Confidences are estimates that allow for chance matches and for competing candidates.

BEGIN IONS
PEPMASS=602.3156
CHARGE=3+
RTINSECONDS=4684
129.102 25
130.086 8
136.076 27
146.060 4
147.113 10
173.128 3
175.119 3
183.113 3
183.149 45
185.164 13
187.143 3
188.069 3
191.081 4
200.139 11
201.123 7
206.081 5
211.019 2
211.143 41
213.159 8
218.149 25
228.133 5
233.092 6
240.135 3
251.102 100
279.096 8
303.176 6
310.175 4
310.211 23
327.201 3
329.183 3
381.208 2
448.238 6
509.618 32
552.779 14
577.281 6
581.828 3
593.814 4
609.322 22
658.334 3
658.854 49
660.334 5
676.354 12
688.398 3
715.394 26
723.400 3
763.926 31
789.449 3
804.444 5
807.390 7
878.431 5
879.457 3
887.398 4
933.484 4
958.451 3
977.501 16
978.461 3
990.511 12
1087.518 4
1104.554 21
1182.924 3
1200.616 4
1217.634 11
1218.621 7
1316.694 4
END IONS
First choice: DYPLVINGEKVETEAK
Confidence in the match: 0.99
Theoretical neutral mass: 1803.9254 Da; Mass error: -0.3 ppm; Bond coverage: 13 of 15; Protein's organism: Bacillus atrophaeus; Measured neutral mass: 1803.925 Da
Assigned peaks:
129.102: y1-H2O
130.086: y1-NH3
136.076: imm Y
147.113: y1
183.149: internal PL-CO
185.164: internal LV-CO
200.139: y2-H2O
201.123: y2-NH3
211.143: internal PL
213.159: internal LV
218.149: y2
251.102: a2
279.096: b2
310.211: internal PLV
329.183: y3-H2O
448.238: y4
509.618: y14 3+
552.779: y10 2+
577.281: y5
609.322: y11 2+
658.334: y6-H2O
658.854: y12 2+
676.354: y6
715.394: y13 2+
763.926: y14 2+
804.444: y7
933.484: y8
990.511: y9
1087.518: y10-NH3
1104.554: y10
1200.616: y11-NH3
1217.634: y11
1316.694: y12
Likely interfering peptide: QVVAFEIDQR, charge 2, m/z 602.82; its peaks: y1 175.119, b2 228.133, y2 303.176, b3 327.201, y5 660.334, y7 878.431, y8 977.501

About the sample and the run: Species of origin: Bacillus atrophaeus ATCC 9372. Sample conditions: strain: ATCC 9372; material: spores; extract: SDS-PAGE single band, trypsin digest. Peptides were produced with trypsin as the protease. Measurements were performed with Q Exactive HF as the instrument.